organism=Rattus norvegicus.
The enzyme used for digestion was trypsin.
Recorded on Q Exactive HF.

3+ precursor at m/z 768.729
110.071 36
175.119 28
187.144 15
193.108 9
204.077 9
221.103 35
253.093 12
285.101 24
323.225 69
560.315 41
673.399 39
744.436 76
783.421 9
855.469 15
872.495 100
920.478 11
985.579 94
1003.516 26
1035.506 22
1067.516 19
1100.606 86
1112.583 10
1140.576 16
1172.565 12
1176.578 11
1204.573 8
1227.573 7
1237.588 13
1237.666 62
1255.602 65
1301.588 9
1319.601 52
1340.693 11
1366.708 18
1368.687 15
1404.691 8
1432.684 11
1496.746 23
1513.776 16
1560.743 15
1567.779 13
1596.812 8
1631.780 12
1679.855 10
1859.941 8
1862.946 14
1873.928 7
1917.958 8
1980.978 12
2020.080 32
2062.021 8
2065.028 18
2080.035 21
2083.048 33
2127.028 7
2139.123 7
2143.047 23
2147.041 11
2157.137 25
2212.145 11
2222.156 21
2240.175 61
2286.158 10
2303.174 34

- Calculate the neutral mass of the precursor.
  2303.165 Da, found by subtracting 1.00728 from the m/z and multiplying the difference by 3.

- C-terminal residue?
  Arginine, R.

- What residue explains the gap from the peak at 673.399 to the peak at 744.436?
  The distance between the peaks is 71.037, which fits the residue mass of alanine (A), 71.037.

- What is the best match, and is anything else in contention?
  (+304.21)-M(+15.99)HTTFEHDIQALGTQVR
Confidence: 0.99

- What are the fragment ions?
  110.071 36 immonium H
175.119 28 y1
187.144 15 ?
193.108 9 ?
204.077 9 ?
221.103 35 ?
253.093 12 int(HD)
285.101 24 ?
323.225 69 ?
560.315 41 y5
673.399 39 y6
744.436 76 y7
783.421 9 ?
855.469 15 y8-NH3
872.495 100 y8
920.478 11 ?
985.579 94 y9
1003.516 26 b6-CH4SO
1035.506 22 ?
1067.516 19 b6
1100.606 86 y10
1112.583 10 ?
1140.576 16 b7-CH4SO
1172.565 12 ?
1176.578 11 a7
1204.573 8 b7
1227.573 7 ?
1237.588 13 ?
1237.666 62 y11
1255.602 65 b8-CH4SO
1301.588 9 b8-H2O
1319.601 52 b8
1340.693 11 ?
1366.708 18 y12
1368.687 15 b9-CH4SO
1404.691 8 a9
1432.684 11 b9
1496.746 23 y13-NH3
1513.776 16 y13
1560.743 15 b10
1567.779 13 b11-CH4SO
1596.812 8 y14-H2O
1631.780 12 b11
1679.855 10 ?
1859.941 8 ?
1862.946 14 ?
1873.928 7 ?
1917.958 8 ?
1980.978 12 ?
2020.080 32 ?
2062.021 8 ?
2065.028 18 ?
2080.035 21 ?
2083.048 33 ?
2127.028 7 ?
2139.123 7 ?
2143.047 23 ?
2147.041 11 ?
2157.137 25 ?
2212.145 11 ?
2222.156 21 ?
2240.175 61 ?
2286.158 10 ?
2303.174 34 ?

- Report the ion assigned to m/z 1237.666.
  m/z 1237.666 is assigned as y11, that is, the last 11 residues (HDIQALGTQVR), charge 1+.

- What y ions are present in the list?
  y1, y5, y6, y7, y8, y9, y10, y11, y12 and y13.

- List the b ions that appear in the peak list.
  b6, b7, b8, b9, b10 and b11.